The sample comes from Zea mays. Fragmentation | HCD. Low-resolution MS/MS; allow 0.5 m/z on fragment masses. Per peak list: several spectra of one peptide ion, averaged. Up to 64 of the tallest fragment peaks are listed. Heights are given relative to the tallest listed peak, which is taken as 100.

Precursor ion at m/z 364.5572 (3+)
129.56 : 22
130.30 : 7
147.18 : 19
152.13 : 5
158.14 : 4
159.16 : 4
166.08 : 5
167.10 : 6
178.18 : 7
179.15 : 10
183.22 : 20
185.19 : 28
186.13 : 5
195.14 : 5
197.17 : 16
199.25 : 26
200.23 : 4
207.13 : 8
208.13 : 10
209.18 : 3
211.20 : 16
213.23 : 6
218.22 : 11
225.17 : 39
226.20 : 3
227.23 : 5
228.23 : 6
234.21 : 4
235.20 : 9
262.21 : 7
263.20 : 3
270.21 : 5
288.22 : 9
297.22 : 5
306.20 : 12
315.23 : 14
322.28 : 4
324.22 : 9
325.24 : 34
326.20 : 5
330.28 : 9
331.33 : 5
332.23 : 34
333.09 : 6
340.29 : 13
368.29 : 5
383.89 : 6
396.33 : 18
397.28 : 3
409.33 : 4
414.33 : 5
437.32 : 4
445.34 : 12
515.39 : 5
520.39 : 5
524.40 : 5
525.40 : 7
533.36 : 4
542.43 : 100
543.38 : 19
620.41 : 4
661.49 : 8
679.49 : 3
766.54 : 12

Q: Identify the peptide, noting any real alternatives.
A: ILVSHPINAK
Confidence: firm

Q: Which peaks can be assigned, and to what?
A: 147.18 y1, 199.25 a2, 218.22 y2, 227.23 b2, 315.23 y3-NH3 or b6-H2O++, 324.22 b6++, 332.23 y3, 340.29 y6++, 383.89 y7++, 445.34 y4, 542.43 y5, 543.38 y5 isotope, 679.49 y6, 766.54 y7

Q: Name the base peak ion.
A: The peak at m/z 542.43 belongs to y5, i.e. the last 5 residues (PINAK), charge 1+.

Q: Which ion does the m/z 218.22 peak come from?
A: m/z: 218.22 | Ion: y2 | Description: the last 2 residues (AK), charge 1+